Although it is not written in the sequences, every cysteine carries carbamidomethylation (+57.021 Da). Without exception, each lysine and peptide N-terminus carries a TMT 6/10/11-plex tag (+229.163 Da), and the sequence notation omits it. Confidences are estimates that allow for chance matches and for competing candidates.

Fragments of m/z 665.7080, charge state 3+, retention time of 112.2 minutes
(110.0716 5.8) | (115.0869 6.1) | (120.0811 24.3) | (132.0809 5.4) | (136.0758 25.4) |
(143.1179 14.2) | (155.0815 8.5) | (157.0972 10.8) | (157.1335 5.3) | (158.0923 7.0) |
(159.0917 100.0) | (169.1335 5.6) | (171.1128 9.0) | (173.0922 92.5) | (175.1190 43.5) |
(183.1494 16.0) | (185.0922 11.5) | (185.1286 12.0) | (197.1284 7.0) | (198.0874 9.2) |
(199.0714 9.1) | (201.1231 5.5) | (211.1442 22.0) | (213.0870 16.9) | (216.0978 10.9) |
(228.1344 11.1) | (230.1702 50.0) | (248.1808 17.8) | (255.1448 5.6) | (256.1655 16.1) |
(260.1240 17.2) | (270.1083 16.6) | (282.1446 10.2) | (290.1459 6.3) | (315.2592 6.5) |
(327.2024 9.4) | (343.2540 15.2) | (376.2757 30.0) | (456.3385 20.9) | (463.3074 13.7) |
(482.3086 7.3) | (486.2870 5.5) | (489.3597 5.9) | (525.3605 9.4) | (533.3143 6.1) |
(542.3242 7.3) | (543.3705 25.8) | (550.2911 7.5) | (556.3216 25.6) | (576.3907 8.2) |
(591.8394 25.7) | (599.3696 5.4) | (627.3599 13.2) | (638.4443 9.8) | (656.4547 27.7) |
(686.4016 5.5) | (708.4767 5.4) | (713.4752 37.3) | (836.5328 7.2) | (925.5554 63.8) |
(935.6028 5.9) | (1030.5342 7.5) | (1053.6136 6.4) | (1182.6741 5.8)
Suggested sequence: LISLGPDWAAAIAVQSPG (confidence 99%)
Mods: only the fixed ones | Monoisotopic mass: 1994.1040 Da | Species: Synechococcus elongatus | Measured neutral mass: 1994.102 Da
Matched peaks: 143.1179 -> LG-28 internal, 155.0815 -> y2-18, 157.0972 -> SP-28 internal, 157.1335 -> AI-28 internal, 159.0917 -> imm(W), 171.1128 -> LG internal, 173.0922 -> y2, 185.0922 -> SP internal, 185.1286 -> AI internal, 198.0874 -> QS-18 internal, 201.1231 -> IS internal, 213.0870 -> PD internal, 216.0978 -> QS internal, 228.1344 -> VQ internal, 230.1702 -> intact tag, 256.1655 -> AAI internal, 260.1240 -> y3, 270.1083 -> GPD internal, 315.2592 -> a1, 327.2024 -> AAAI internal, 343.2540 -> b1, 456.3385 -> b2, 525.3605 -> b3-18, 543.3705 -> b3, 638.4443 -> b4-18, 656.4547 -> b4, 713.4752 -> b5, 925.5554 -> b7, 1182.6741 -> b9
Apparently also in the isolation window: GQALSASADIDYLSK, charge 3, m/z 666.37; its peaks: 376.2757 -> y1, 463.3074 -> y2, 486.2870 -> b3, 576.3907 -> y3, 599.3696 -> b4, 686.4016 -> b5, 1030.5342 -> b9

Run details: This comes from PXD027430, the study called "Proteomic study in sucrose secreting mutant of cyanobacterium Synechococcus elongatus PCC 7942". The origin of the sample is Synechococcus elongatus PCC 7942 = FACHB-805. Protein pellets digested with trypsin in ammonium bicarbonate/trifluoroethanol after TCEP/iodoacetamide; C18 StageTip cleanup; TMT labelling, pooled, SepPak cleanup; nanoLC C18 125 min gradient; Q Exactive HF-X, top-10 HCD. Recorded for this sample: strain: PCC 7942. Proteolytic enzyme: trypsin.